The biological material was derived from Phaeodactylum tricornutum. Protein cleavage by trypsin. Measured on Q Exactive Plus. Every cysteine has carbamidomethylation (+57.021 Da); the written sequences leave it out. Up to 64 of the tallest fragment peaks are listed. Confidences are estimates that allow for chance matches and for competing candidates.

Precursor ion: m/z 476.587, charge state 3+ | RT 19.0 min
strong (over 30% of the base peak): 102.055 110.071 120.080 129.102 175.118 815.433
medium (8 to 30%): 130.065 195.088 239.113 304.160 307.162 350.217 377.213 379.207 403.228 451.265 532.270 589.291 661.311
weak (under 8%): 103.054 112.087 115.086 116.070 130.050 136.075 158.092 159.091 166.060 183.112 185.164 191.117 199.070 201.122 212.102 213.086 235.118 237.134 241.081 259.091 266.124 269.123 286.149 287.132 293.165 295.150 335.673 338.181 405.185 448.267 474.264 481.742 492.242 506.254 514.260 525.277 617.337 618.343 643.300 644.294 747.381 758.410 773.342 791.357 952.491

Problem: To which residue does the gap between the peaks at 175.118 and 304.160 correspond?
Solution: Here the gap is 129.042, a match for glutamate (E) with its residue mass of 129.043.

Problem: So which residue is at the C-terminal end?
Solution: Arginine, R.

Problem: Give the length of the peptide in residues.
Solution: It contains 15 residues.

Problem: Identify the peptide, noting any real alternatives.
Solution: HGALPHGGGGIGLER
ID confidence: 99%

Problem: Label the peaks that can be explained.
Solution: 175.118 [y1 +R], 304.160 [y2 +E], 474.264 [y4 +GL], 758.410 [y8], 815.433 [y9 +G], 952.491 [y10 +H], 525.277 [y11²⁺ +P], 617.337 [y13²⁺ +AL], 195.088 [b2 +HG], 266.124 [b3 +A], 379.207 [b4 +L], 307.162 [b6²⁺ +PH], 335.673 [b7²⁺ +G], 506.254 [b12²⁺], 158.092 [y1-NH3], 286.149 [y2-H2O], 287.132 [y2-NH3], 102.055 [immonium E], 110.071 [immonium H], 112.087 [immonium R-NH3]
Likely co-fragmented peptide: LVHTPSEEEVER [z=3] - 350.217 [b3], 403.228 [y3], 451.265 [b4], 532.270 [y4], 661.311 [y5]